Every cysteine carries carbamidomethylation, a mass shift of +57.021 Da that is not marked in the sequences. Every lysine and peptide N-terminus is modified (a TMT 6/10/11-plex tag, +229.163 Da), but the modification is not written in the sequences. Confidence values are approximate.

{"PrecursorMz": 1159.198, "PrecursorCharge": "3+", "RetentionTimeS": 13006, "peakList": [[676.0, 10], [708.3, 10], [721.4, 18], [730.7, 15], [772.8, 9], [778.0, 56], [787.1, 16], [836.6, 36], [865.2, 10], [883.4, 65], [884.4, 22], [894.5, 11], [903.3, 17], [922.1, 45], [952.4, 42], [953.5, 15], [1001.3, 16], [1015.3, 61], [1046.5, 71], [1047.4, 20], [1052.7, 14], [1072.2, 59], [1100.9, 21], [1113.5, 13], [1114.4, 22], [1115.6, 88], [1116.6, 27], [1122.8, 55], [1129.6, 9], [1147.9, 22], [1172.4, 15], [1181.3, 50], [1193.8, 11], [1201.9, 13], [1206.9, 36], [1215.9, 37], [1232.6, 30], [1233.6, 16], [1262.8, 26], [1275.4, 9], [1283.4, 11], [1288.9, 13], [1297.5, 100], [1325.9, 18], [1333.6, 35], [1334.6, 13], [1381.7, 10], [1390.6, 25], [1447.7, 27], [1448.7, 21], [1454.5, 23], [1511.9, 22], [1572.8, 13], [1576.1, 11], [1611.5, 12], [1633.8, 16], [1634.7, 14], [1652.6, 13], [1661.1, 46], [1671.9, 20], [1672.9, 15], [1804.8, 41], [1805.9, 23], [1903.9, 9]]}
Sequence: LHLDEDYPCSLVGNWNTWYGEQDQAVH
Confidence: confident, 99%
Elemental formula: C152[13C]4H220N39[15N]O49S
Matched intensity: 78%
Protein match: Nipsnap homolog 1 (Nipsnap1, A0A8I6ALY8)
Position in protein: 128-154
Species: Rattus norvegicus
Neutral mass: 3474.572 Da
Peptide ends: one end was not made by the enzyme
Ions assigned: 883.4 y(8), 1046.5 y(9), 1232.6 y(10), 1333.6 y(11), 1447.7 y(12), 1633.8 y(13), 1804.8 y(15), 903.3 y(15)²⁺, 1903.9 y(16), 1052.7 y(18)²⁺, 1181.3 y(20)²⁺, 1262.8 y(21)²⁺, 708.3 b(4), 1115.6 b(7), 1572.8 b(11), 787.1 b(11)²⁺, 1671.9 b(12), 836.6 b(12)²⁺, 865.2 b(13)²⁺, 922.1 b(14)²⁺, 1015.3 b(15)²⁺, 1072.2 b(16)²⁺, 1122.8 b(17)²⁺, 1215.9 b(18)²⁺, 1297.5 b(19)²⁺, 1325.9 b(20)²⁺, 1390.6 b(21)²⁺, 1454.5 b(22)²⁺, 1511.9 b(23)²⁺, 1576.1 b(24)²⁺, 1611.5 b(25)²⁺, 1661.1 b(26)²⁺, 952.4 y(16)²⁺ or b(6), 884.4 y(8) isotope, 1047.4 y(9) isotope, 1116.6 b(7) isotope, 1233.6 y(10) isotope, 1334.6 y(11) isotope, 1448.7 y(12) isotope, 1634.7 y(13) isotope, 1672.9 b(12) isotope, 1805.9 y(15) isotope

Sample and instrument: Organism: Rattus norvegicus. Experimental condition: strain: Han Wistar (RjHan:WI); time: 12 weeks on diet; diet: CDAA and CSAA animals mixed in one TMT plex. Digestion protease: trypsin. Acquisition: CID on Orbitrap Fusion Lumos. Fragments were measured at unit resolution, so match them within 0.5 m/z.